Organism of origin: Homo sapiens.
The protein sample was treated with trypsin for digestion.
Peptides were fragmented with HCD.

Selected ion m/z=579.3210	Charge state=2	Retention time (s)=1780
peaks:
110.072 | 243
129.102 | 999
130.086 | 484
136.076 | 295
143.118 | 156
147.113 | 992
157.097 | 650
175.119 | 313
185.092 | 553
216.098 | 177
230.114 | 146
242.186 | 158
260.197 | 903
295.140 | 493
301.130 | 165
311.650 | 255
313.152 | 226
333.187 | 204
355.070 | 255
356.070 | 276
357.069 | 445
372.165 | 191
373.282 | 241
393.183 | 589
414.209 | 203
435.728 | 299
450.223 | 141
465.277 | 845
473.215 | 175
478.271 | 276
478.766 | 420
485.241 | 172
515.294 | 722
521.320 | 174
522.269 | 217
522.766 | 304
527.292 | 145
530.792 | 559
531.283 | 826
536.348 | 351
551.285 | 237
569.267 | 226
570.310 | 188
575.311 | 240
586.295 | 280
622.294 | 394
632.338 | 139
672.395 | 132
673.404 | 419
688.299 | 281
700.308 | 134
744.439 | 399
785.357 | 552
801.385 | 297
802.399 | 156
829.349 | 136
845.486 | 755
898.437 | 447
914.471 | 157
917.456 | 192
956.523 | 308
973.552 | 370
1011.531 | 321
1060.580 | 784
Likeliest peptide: PSQTAHYILK
Posterior probability: 0.99
Mods: none
Calculated mass: 1156.6241 Da
Matched intensity: 64%
Protein's organism: Homo sapiens
Observed mass: 1156.627 Da
Peak annotations: 110.072 = imm(H); 129.102 = y1-18; 130.086 = y1-17; 136.076 = imm(Y); 147.113 = y1; 157.097 = a2; 185.092 = b2; 216.098 = SQ internal; 230.114 = QT internal; 242.186 = y2-18; 260.197 = y2; 295.140 = b3-18; 301.130 = HY internal; 311.650 = b6^2+; 313.152 = b3; 372.165 = AHY internal; 373.282 = y3; 393.183 = b7^2+; 473.215 = TAHY internal; 478.271 = y8-18^2+; 478.766 = y8-17^2+; 485.241 = b5; 530.792 = y9^2+; 536.348 = y4; 570.310 = parent-18^2+; 622.294 = b6; 673.404 = y5; 744.439 = y6; 785.357 = b7; 845.486 = y7; 898.437 = b8; 956.523 = y8-17; 973.552 = y8; 1011.531 = b9; 1060.580 = y9